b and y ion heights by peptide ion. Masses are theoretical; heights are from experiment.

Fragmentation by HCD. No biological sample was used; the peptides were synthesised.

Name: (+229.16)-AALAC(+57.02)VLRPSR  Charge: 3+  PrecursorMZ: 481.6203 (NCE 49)
peak 175.119 / 42 = y1 | peak 258.156 / 2 = y4^2 | peak 262.151 / 5 = y2 | peak 301.207 / 43 = b1 | peak 314.698 / 1 = y5^2 |
peak 359.204 / 45 = y3 | peak 364.232 / 2 = y6^2 | peak 372.244 / 100 = b2 | peak 479.766 / 2 = y8^2 | peak 485.328 / 76 = b3 |
peak 536.308 / 2 = y9^2 | peak 556.366 / 42 = b4 | peak 571.827 / 2 = y10^2 | peak 716.396 / 11 = b5 | peak 815.465 / 2 = b6

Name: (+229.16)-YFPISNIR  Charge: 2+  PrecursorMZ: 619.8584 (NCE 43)
peak 175.119 / 67 = y1 | peak 288.203 / 13 = y2 | peak 393.234 / 83 = b1 | peak 402.246 / 7 = y3 | peak 489.278 / 8 = y4 |
peak 540.302 / 100 = b2 | peak 602.362 / 4 = y5 | peak 637.355 / 7 = b3 | peak 699.415 / 36 = y6 | peak 750.439 / 14 = b4 |
peak 837.471 / 12 = b5 | peak 846.483 / 21 = y7 | peak 951.514 / 10 = b6

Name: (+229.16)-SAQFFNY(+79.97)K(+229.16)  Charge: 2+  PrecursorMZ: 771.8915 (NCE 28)
peak 317.202 / 60 = b1 | peak 376.276 / 100 = y1 | peak 388.239 / 69 = b2 | peak 516.298 / 85 = b3 | peak 619.305 / 26 = y2 |
peak 663.366 / 62 = b4 | peak 733.348 / 56 = y3 | peak 810.435 / 35 = b5 | peak 880.417 / 63 = y4 | peak 924.478 / 21 = b6 |
peak 1027.485 / 54 = y5 | peak 1155.544 / 8 = y6 | peak 1167.507 / 12 = b7 | peak 1226.581 / 26 = y7